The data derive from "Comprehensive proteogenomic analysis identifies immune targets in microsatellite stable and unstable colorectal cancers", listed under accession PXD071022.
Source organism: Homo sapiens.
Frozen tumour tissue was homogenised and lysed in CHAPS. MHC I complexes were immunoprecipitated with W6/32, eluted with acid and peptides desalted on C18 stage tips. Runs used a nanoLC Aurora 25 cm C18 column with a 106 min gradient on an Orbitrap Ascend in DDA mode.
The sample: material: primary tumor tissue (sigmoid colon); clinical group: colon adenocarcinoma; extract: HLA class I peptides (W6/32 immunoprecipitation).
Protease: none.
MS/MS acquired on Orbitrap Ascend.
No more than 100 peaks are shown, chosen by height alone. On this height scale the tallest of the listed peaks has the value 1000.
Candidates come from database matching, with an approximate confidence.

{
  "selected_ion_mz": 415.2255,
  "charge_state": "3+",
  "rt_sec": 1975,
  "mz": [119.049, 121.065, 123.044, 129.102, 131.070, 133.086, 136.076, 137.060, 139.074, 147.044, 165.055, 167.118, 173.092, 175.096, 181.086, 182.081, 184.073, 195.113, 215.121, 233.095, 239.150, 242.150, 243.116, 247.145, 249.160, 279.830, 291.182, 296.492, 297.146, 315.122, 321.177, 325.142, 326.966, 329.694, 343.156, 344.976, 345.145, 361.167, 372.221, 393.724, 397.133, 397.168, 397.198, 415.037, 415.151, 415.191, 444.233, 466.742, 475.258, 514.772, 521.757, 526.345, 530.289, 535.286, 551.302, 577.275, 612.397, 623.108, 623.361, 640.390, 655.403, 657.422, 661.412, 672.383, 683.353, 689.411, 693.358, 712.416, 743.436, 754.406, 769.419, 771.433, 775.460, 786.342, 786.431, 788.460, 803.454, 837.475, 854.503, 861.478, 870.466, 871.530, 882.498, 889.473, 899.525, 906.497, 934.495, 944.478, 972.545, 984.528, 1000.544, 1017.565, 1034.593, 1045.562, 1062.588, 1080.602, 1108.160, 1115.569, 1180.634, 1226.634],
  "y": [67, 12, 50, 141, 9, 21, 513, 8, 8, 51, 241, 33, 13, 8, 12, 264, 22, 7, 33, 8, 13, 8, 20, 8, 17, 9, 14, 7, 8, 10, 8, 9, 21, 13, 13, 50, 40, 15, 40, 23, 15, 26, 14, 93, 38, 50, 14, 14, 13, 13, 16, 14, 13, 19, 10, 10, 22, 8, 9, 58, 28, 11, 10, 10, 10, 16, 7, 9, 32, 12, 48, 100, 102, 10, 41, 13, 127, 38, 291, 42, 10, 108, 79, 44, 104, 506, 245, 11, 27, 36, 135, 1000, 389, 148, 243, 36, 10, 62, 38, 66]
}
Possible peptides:
- KMNKRQLYY - confident, 99%
Modified residues: none
Mass error: +0.3 ppm
Share of listed intensity explained: 32%
Cleavages seen: 6 of 8
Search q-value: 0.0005
Taxon: Homo sapiens
Stretches of unproven order: N3-R5
Marked peaks: imm. Y at 136.08 | y1 at 182.08 | b2-17 at 243.12 | b5(2+) at 329.69 | y2 at 345.15 | b6(2+) at 393.72 | int(KRQL) at 526.35 | int(MNKR) at 530.29 | b6-17 at 769.42 | a7 at 871.53 | b7-17 at 882.50 | b7 at 899.53 | y7 at 984.53 | a8 at 1034.59 | b8-17 at 1045.56 | b8 at 1062.59 | y8 at 1115.57